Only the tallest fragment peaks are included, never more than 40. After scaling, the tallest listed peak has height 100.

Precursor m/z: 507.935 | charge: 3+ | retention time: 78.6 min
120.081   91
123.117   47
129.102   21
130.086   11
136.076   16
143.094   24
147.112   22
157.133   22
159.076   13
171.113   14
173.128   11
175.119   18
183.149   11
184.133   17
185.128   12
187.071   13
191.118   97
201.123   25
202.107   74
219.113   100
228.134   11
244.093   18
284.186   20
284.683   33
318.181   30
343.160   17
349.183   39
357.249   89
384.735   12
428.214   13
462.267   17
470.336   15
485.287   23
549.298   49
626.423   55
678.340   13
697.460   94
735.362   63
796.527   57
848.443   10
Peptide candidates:
1) ALNEVFIGESLSSR (99%)
Theoretical neutral mass: 1520.7835 Da | Intensity explained: 27% | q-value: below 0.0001 | Organism: Mus musculus | Observed mass: 1520.783 Da | Stretches of unproven order: A1-L2, N3-E4, V5-F6
What each peak is:
120.081 → immonium F
735.362 → y7
549.298 → y5
349.183 → y3
157.133 → a2
175.119 → y1
462.267 → y4
343.160 → NEV internal
678.340 → y6
428.214 → b4
185.128 → b2
848.443 → y8
Apparently also in the isolation window: AFVAGVLPLK (2+, m/z 507.82): y1 147.112, b2 219.113, b3 318.181, y3 357.249, y4 470.336, y6 626.423, y7 697.460, y8 796.527

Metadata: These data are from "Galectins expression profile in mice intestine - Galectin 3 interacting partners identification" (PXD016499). The sample comes from Mus musculus. The protease here was trypsin. How were the ions fragmented? By HCD.